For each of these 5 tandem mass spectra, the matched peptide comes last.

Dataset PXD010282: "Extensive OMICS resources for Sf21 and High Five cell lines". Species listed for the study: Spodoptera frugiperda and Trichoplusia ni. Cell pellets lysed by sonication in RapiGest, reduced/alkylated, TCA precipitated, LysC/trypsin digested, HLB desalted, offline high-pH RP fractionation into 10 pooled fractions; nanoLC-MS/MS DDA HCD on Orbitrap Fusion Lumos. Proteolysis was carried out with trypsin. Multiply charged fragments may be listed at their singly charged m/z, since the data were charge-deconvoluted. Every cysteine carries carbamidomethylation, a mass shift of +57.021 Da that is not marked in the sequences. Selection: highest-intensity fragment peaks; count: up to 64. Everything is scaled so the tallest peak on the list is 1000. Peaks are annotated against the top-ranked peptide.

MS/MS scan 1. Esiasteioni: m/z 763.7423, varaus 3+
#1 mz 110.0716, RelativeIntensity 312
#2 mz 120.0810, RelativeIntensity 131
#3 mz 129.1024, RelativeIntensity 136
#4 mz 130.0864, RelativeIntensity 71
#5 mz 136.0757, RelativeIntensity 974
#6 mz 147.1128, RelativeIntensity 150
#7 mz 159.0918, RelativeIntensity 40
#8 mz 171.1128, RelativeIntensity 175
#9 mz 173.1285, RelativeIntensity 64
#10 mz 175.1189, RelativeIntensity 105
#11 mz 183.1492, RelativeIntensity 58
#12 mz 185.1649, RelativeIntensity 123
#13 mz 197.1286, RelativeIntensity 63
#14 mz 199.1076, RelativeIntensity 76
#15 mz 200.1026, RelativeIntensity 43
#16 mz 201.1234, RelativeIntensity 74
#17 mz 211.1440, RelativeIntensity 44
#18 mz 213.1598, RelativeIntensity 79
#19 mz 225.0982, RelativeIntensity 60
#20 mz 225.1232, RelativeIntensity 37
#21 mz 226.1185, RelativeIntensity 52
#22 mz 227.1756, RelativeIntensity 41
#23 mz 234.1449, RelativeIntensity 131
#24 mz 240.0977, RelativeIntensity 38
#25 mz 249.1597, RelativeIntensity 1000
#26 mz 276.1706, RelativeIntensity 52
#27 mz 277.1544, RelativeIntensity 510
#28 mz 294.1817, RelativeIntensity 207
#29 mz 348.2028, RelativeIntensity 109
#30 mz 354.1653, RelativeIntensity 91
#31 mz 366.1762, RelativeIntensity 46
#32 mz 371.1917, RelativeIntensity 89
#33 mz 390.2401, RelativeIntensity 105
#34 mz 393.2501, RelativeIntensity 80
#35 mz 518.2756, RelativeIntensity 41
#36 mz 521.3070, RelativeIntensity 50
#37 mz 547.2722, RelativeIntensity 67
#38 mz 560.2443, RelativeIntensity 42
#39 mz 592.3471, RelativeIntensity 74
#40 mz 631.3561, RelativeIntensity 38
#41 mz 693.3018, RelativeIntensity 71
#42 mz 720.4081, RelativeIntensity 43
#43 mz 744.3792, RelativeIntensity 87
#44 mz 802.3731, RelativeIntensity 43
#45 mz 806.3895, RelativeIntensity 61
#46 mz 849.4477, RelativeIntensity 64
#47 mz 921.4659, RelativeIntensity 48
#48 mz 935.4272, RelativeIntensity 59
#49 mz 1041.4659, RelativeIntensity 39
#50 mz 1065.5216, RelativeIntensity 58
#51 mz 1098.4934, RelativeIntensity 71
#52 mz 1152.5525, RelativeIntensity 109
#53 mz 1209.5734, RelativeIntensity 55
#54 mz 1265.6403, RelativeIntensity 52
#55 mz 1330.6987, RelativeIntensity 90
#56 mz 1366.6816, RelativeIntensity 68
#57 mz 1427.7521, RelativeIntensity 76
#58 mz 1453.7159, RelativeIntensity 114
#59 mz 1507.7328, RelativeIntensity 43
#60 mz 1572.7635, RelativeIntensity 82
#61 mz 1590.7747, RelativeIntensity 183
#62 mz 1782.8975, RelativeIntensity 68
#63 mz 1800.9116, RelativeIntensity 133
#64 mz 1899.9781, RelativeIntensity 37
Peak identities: a2 249.1597, immonium Y 136.0757, b2 277.1544, immonium H 110.0716, y2 294.1817, y14 1590.7747, y1 147.1128, y1-H2O 129.1024, y16 1800.9116, immonium F 120.0810, int(IV-CO) 185.1649, y13 1453.7159, y10 1152.5525, int(PLH) 348.2028, b3 390.2401, y14-H2O 1572.7635, y3 393.2501, int(IV) 213.1598, int(LS) 201.1234, y5 592.3471, y1-NH3 130.0864, y12 1366.6816, y16-H2O 1782.8975, int(LS-CO) 173.1285, y7 849.4477, y3++ 197.1286, int(HS) 225.0982, int(PL-CO) 183.1492, y9 1065.5216, y11 1265.6403, y2-H2O 276.1706, y4 521.3070, int(PL) 211.1440, y6 720.4081, int(QA) 200.1026, int(II) 227.1756, y17 1899.9781
Proposed sequence: YIIVPLHSTLSSEEQAQVFK - high, 99%
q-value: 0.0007

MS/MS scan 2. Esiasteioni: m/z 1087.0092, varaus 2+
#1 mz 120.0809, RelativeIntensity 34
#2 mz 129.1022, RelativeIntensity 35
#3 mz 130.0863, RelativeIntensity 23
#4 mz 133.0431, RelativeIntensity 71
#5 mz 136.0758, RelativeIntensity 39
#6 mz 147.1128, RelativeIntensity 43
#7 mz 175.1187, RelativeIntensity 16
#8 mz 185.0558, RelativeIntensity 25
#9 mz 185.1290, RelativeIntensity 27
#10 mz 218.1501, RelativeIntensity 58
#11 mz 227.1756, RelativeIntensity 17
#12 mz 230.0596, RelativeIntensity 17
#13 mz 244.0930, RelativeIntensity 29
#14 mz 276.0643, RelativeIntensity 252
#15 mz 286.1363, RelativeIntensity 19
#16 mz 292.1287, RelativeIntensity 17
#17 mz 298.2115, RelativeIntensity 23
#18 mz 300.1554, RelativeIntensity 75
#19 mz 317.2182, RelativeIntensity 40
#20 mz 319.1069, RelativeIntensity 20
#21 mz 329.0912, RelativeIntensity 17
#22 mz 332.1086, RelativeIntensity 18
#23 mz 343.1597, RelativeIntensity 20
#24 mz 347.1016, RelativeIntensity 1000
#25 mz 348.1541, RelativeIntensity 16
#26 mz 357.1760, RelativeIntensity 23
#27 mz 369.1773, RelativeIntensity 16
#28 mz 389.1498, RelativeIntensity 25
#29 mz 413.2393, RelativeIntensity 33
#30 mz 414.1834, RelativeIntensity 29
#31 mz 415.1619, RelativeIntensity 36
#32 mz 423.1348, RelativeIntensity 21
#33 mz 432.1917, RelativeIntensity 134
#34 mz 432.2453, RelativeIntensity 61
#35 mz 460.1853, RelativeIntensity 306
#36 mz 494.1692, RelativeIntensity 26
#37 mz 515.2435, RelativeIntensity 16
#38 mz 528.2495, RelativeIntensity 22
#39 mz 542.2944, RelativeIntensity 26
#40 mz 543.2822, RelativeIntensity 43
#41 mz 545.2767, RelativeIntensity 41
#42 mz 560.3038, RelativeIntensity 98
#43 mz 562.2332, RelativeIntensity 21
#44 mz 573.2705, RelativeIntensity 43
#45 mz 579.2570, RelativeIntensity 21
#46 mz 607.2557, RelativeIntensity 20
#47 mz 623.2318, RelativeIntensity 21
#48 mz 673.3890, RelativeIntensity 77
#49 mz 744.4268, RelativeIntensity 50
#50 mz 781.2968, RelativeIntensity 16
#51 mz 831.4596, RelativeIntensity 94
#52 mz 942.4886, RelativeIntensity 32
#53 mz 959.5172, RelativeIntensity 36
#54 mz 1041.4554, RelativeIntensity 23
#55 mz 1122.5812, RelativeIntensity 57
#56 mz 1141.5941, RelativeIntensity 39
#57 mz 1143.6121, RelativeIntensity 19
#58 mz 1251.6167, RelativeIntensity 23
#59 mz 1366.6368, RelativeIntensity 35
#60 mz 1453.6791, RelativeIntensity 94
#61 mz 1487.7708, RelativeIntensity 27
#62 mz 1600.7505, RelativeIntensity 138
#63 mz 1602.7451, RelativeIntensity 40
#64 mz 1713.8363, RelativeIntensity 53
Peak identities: b3 347.1016, b4 460.1853, b2 276.0643, y14 1600.7505, a4 432.1917, y5 560.3038, y13 1453.6791, y8 831.4596, y6 673.3890, int(DAL) 300.1554, a1 133.0431, y4 432.2453, y2 218.1501, y10 1122.5812, y15 1713.8363, y7 744.4268, y5-NH3 543.2822, b5 573.2705, y1 147.1128, a5 545.2767, y3 317.2182, immonium Y 136.0758, y9 959.5172, y1-H2O 129.1022, y12 1366.6368, immonium F 120.0809, int(DALI) 413.2393, y9-NH3 942.4886, int(QD) 244.0930, int(AL) 185.1290, y5-H2O 542.2944, int(IQD) 357.1760, int(ALI) 298.2115, y1-NH3 130.0863, y11 1251.6167, a3 319.1069, int(QDV) 343.1597, int(SDE) 332.1086, int(YQ) 292.1287, b3-H2O 329.0912, int(LI) 227.1756
Proposed sequence: CDALIFSDEYQSAIQDVAK - high, 99%
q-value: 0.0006

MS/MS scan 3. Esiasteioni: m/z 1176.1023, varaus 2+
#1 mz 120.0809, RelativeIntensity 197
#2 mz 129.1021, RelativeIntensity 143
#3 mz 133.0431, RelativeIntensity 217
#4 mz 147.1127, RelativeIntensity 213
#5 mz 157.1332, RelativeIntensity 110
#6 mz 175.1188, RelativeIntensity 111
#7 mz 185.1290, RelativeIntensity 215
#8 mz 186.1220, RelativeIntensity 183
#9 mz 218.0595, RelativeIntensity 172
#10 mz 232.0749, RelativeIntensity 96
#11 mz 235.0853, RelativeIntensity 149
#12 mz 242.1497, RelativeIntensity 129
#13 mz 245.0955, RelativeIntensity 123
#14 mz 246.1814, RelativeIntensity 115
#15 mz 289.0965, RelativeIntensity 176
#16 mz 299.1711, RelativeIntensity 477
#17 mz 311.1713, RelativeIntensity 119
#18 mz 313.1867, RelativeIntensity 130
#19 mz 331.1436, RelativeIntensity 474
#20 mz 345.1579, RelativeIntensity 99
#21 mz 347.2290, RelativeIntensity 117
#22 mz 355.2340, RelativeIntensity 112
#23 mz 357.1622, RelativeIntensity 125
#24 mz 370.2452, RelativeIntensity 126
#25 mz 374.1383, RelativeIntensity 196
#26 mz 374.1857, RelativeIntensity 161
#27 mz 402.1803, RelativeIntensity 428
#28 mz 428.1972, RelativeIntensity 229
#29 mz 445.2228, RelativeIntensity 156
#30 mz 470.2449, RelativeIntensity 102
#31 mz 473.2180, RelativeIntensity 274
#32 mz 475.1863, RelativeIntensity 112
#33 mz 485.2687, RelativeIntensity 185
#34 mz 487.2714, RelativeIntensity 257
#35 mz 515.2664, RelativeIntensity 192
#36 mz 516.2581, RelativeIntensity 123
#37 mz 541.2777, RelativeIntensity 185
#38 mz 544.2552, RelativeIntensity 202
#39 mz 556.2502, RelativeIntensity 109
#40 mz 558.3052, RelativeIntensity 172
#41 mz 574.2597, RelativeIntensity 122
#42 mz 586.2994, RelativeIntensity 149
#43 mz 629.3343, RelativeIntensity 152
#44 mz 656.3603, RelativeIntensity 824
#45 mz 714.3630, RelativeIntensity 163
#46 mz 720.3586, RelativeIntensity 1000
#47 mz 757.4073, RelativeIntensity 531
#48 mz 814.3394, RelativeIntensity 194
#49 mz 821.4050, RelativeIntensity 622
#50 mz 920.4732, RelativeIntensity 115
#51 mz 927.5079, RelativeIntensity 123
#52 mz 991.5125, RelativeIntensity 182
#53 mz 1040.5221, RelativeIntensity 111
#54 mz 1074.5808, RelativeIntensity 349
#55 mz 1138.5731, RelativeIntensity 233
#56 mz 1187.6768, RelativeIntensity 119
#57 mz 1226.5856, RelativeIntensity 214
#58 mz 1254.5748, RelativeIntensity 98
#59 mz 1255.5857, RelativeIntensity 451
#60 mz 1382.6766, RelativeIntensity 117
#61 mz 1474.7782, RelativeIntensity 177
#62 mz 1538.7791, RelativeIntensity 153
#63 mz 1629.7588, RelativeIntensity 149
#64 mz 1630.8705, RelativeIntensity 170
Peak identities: y6 720.3586, y6-CH4SO 656.3603, y7 821.4050, y7-CH4SO 757.4073, int(AAGV) 299.1711, int(CGL) 331.1436, b4 402.1803, y10-CH4SO 1074.5808, a5 487.2714, y10 1138.5731, immonium C(cam) 133.0431, b2 185.1290, y1 147.1127, immonium F 120.0809, int(PM[Oxidation]E) 374.1383, b5 515.2664, y9 991.5125, y14-CH4SO 1474.7782, int(ACG) 289.0965, a6 558.3052, y16-CH4SO 1630.8705, b8 714.3630, a4 374.1857, y14 1538.7791, b6 586.2994, y1-H2O 129.1021, int(GLAA) 313.1867, int(GLA) 242.1497, y9-CH4SO 927.5079, y3 347.2290, y8 920.4732, y2 246.1814, int(TPM[Oxidation]E) 475.1863, a2 157.1332, b3 345.1579
Proposed sequence: LACGLAAGVSEAIFAVTPM[Oxidation]ETVK - high, 99%
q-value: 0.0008

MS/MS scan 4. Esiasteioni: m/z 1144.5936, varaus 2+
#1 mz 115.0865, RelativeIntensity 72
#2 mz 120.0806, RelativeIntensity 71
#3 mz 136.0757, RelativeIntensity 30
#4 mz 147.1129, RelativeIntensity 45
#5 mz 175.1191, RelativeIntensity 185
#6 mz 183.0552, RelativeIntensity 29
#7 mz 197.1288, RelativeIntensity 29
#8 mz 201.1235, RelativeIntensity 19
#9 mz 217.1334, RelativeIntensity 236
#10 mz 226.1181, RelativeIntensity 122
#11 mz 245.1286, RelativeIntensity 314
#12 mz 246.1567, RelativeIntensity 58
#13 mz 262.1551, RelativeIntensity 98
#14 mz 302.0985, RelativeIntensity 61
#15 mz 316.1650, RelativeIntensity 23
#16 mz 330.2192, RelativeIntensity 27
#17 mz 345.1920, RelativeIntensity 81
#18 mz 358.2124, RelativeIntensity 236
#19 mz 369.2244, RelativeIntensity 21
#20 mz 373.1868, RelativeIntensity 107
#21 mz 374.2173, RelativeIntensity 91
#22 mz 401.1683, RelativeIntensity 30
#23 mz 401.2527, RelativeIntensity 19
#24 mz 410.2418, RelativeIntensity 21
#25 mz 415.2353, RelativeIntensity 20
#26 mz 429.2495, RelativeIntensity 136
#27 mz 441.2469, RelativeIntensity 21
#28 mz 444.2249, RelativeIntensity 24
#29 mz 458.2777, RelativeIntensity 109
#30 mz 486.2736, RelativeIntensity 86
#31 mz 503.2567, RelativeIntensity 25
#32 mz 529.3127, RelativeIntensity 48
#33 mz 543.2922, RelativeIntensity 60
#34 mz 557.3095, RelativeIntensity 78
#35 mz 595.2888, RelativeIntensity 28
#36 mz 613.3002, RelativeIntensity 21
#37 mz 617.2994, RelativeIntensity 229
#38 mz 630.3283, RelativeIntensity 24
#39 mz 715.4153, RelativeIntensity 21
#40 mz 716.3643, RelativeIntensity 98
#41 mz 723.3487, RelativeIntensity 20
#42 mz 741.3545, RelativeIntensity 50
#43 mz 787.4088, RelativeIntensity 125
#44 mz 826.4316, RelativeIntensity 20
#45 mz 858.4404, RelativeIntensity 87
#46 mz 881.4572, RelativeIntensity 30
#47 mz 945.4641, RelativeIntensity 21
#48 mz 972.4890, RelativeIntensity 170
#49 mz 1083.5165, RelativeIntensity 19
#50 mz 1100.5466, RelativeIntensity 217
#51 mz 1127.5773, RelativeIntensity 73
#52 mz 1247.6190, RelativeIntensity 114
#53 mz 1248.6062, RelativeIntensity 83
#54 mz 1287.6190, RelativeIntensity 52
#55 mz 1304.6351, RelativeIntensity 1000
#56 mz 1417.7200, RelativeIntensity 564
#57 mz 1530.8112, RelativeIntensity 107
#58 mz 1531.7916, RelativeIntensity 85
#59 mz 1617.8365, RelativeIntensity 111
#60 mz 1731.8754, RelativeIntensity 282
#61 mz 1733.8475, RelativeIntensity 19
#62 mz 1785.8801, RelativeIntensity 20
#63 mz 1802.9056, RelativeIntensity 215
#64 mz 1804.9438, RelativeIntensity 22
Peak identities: y12 1304.6351, y13 1417.7200, int(PF) 245.1286, y16 1731.8754, int(PFL) 358.2124, int(PF-CO) 217.1334, y5 617.2994, y10 1100.5466, y17 1802.9056, y1 175.1191, y9 972.4890, int(APFL) 429.2495, y7 787.4088, b3 226.1181, y11 1247.6190, y15 1617.8365, a5 458.2777, y14 1530.8112, b4 373.1868, y6 716.3643, y3 374.2173, y8 858.4404, b5 486.2736, a4 345.1920, b6 557.3095, immonium F 120.0806, int(PFLAN) 543.2922, y2 246.1567, y12-NH3 1287.6190, b8-NH3 741.3545, a6 529.3127, y4 503.2567, int(PFLANS) 630.3283, int(APF) 316.1650, y17-NH3 1785.8801, int(SL) 201.1235, y10-NH3 1083.5165
Proposed sequence: GAPFLANSLLGFQNAAVNEQAR - high, 99%
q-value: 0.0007

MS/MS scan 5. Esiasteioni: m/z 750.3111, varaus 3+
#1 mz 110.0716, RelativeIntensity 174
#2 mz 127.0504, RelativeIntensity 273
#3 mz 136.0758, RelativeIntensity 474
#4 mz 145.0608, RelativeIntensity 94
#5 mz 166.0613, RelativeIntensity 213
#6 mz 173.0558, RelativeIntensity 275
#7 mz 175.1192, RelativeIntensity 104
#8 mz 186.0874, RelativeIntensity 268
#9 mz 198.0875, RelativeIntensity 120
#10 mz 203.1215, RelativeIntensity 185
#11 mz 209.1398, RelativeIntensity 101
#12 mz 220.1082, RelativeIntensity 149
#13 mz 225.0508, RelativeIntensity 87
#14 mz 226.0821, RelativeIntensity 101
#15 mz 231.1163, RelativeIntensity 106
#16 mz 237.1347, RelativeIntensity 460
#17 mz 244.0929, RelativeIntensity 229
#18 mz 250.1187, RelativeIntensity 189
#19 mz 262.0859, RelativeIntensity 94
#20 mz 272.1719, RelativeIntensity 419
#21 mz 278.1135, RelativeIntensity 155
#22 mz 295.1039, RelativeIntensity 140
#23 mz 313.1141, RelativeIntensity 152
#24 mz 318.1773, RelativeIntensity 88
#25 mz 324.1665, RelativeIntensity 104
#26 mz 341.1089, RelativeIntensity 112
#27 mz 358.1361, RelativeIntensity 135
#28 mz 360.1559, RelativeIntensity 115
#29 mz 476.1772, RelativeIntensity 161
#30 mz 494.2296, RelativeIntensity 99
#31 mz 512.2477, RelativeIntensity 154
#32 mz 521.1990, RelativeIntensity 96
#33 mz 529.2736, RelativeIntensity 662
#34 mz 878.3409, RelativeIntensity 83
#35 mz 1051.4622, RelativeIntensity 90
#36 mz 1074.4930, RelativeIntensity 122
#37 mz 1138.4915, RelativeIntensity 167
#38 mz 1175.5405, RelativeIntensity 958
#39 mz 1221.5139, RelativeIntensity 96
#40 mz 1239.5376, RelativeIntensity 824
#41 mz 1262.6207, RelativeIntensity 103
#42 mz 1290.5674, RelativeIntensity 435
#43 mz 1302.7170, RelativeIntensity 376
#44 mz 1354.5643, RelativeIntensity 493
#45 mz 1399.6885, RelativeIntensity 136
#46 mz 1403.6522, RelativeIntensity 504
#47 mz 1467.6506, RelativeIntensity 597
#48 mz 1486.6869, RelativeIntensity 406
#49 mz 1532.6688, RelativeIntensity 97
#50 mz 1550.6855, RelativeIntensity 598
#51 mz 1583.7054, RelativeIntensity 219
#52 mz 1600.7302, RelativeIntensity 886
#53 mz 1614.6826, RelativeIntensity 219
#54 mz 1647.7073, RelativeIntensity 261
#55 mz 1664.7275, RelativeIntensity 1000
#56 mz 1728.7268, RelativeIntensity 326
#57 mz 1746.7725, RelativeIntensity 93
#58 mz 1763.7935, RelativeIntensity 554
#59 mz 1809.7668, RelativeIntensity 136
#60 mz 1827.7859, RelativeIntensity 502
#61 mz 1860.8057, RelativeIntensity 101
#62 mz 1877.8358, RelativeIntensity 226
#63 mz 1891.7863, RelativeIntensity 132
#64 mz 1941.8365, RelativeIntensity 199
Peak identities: y14-CH4SO 1664.7275, y10-CH4SO 1175.5405, y10 1239.5376, y13-CH4SO 1550.6855, y12 1467.6506, y12-CH4SO 1403.6522, y15-CH4SO 1827.7859, b13 1354.5643, immonium Y 136.0758, y11-CH4SO 1290.5674, y2 272.1719, y14 1728.7268, b2 173.0558, b3 244.0929, y13 1614.6826, y16-CH4SO 1941.8365, y9 1138.4915, b4 358.1361, y15 1891.7863, y9-CH4SO 1074.4930, b4-NH3 341.1089, y1 175.1192, b3-H2O 226.0821, b5 521.1990, a2 145.0608, y8 1051.4622, b8-NH3 878.3409
Proposed sequence: GDANYNM[Oxidation]LDTSGVCCM[Oxidation]RPR - high, 99%
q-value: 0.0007